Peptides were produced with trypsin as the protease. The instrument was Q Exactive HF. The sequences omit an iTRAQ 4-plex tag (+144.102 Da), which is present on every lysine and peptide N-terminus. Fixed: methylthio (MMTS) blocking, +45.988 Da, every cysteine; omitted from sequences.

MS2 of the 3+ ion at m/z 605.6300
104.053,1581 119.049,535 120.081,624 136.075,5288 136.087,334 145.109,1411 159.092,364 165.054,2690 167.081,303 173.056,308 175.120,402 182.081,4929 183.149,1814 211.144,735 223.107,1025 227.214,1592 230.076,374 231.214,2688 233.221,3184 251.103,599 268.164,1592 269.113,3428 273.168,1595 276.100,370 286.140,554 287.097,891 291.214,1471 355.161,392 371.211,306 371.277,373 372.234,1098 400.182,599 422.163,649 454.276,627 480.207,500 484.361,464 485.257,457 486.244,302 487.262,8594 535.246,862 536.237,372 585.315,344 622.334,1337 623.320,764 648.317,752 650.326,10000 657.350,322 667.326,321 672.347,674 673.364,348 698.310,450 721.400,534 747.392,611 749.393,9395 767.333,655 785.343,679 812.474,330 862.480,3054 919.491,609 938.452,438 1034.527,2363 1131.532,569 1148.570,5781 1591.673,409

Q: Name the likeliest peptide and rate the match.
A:
* QVDYVLGDNPLGMSY | 99%

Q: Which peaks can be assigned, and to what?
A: 104.053 immonium M; 136.075 immonium Y; 145.109 cleaved tag; 173.056 int GD; 182.081 y1; 183.149 int PL-CO; 211.144 int PL; 230.076 int DN; 251.103 y2-H2O; 268.164 int PLG; 269.113 y2; 273.168 b1; 276.100 int GMS; 286.140 int LGD; 287.097 int GDN; 372.234 b2; 400.182 int LGDN; 487.262 b3; 622.334 a4; 650.326 b4; 721.400 a5; 749.393 b5; 862.480 b6; 919.491 b7; 1034.527 b8; 1131.532 b9-NH3; 1148.570 b9

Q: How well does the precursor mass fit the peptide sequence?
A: Computed m/z 605.6299, giving +0.2 ppm error.